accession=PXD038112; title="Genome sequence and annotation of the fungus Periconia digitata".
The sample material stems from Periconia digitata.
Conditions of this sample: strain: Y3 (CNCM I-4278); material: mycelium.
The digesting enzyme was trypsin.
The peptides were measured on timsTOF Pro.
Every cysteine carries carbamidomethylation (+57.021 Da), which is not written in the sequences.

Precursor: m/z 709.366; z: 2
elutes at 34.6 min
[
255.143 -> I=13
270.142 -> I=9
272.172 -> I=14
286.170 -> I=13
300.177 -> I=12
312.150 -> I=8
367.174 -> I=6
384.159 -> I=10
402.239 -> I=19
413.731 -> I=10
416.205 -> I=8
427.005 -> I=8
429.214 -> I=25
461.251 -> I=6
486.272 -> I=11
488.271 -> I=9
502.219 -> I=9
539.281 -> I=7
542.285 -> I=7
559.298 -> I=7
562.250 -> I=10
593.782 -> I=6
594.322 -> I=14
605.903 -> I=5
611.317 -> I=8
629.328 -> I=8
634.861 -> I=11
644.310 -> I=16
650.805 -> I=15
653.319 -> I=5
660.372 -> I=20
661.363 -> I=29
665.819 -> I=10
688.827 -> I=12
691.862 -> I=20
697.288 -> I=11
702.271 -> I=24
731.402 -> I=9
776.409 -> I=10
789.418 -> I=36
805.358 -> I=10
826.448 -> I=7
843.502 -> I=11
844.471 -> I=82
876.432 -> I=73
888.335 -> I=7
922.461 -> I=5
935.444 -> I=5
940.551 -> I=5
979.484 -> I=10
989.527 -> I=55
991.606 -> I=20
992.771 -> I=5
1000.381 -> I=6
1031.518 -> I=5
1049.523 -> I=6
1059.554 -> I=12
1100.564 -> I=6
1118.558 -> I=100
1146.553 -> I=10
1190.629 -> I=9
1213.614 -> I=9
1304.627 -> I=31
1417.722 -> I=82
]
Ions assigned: y6 at 660.372, y7 at 789.418, y8 at 876.432, y9 at 989.527, y10 at 1118.558, y11 at 1304.627, b3 at 429.214, b5 at 629.328, y10-H2O at 1100.564, y11-NH3²⁺ at 644.310, b5-H2O at 611.317, a2 at 272.172, precursor at 1417.722
Proposed sequence: LWELSESLVGER (confidence 99%)
Molecular formula: C63H100N16O21
Calculated mass: 1416.7249 Da
Cleavages seen: 6 of 11
Protein: Short-chain dehydrogenase (PDIGIT_LOCUS4454, A0A9W4U8R8)
Location: 307-318
Residues whose order the peaks leave open: S7-R12